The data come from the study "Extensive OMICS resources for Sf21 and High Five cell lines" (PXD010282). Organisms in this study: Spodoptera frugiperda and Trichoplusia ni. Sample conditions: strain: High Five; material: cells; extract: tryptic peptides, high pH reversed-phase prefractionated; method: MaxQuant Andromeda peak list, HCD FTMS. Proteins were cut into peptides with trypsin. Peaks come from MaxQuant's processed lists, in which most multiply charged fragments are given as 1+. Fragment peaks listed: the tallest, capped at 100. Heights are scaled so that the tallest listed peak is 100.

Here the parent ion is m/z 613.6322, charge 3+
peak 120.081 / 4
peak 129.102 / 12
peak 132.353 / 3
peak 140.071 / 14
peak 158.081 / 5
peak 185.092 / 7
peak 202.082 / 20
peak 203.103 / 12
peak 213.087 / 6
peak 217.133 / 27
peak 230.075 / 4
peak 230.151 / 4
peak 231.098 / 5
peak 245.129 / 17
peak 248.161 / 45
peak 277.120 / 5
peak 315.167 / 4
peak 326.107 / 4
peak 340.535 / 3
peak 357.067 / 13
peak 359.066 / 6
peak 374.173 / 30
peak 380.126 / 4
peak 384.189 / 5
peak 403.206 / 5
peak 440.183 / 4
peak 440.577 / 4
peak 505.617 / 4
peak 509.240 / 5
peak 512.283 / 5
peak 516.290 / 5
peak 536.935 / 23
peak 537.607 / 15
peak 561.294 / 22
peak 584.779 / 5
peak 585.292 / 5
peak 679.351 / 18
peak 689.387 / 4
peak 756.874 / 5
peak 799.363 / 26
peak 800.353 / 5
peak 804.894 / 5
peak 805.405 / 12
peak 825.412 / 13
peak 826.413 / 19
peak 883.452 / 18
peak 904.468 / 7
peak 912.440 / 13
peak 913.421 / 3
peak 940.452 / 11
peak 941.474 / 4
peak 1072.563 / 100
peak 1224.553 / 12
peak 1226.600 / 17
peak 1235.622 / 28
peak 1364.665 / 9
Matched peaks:
y2 +TK: 248.161
y5 +PTD: 561.294
y6 +K: 689.387
y8 +SQ: 904.468
y10 +PA: 1072.563
y11 +Y: 1235.622
y12 +E: 1364.665
y14^2 +PF: 804.894
y14^3: 536.935
b2 +ET: 231.098
y1-H2O: 129.102
y2-H2O: 230.151
b2-H2O: 213.087
a2: 203.103
PFE internal: 374.173
PASQ internal: 384.189
FEY internal: 440.183
PASQK internal: 512.283
imm F: 120.081
Candidates, best first:
#1 ETPFEYPASQKPTDTK | 99%
Monoisotopic mass: 1837.8734 Da
Precursor error: +0.7 ppm
Matched intensity: 48%
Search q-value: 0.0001
Protein match: Uncharacterized protein LOC113501861 isoform X1 (LOC113501861, A0A7E5WE51)
Location: 1303-1318
Order not shown by the fragments: E1-T2, P3-F4, P7-A8, S9-Q10, P12-D14, T15-K16